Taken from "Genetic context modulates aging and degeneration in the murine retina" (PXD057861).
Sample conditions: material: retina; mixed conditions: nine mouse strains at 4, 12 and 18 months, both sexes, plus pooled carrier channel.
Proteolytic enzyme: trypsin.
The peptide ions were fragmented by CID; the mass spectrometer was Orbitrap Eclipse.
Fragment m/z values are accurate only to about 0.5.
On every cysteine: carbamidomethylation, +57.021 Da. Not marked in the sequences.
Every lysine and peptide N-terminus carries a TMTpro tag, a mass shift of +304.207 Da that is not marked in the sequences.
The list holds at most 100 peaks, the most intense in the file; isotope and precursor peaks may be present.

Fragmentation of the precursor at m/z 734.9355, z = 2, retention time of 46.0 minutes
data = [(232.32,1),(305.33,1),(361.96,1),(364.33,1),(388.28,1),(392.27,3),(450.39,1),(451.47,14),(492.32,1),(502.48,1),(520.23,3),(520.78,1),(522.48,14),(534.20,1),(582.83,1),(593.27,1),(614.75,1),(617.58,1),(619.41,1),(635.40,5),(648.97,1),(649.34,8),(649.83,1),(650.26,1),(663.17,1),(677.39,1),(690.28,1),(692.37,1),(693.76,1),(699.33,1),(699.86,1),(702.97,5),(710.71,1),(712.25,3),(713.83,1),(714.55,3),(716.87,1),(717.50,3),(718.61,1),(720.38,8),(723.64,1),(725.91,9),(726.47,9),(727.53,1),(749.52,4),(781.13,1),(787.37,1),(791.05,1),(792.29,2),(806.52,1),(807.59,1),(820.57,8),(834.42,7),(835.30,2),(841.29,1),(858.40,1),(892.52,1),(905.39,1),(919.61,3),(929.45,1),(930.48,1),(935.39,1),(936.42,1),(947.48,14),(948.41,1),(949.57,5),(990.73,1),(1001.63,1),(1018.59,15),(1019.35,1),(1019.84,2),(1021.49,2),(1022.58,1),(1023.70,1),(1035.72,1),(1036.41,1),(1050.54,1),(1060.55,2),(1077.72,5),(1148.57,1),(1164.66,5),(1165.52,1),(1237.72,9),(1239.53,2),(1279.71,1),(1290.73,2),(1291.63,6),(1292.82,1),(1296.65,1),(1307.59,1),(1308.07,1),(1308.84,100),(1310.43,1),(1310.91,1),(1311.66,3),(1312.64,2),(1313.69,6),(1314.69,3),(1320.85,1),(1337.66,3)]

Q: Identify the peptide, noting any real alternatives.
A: SQEANLAK (99%)

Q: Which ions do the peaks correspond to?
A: 392.27 [b1]; 451.47 [y1]; 520.23 [b2]; 522.48 [y2]; 635.40 [y3]; 649.34 [b3]; 720.38 [b4]; 725.91 [precursor-H2O^2+]; 749.52 [y4]; 820.57 [y5]; 834.42 [b5]; 835.30 [b5 13C]; 919.61 [a6]; 947.48 [b6]; 948.41 [b6 13C]; 949.57 [y6]; 1018.59 [b7]; 1077.72 [y7]

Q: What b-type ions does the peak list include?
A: b1, b2, b3, b4, b5, b6 and b7.

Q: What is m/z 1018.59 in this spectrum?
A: The ion observed at m/z 1018.59 is b7. It represents the first 7 residues (SQEANLA), charge 1+.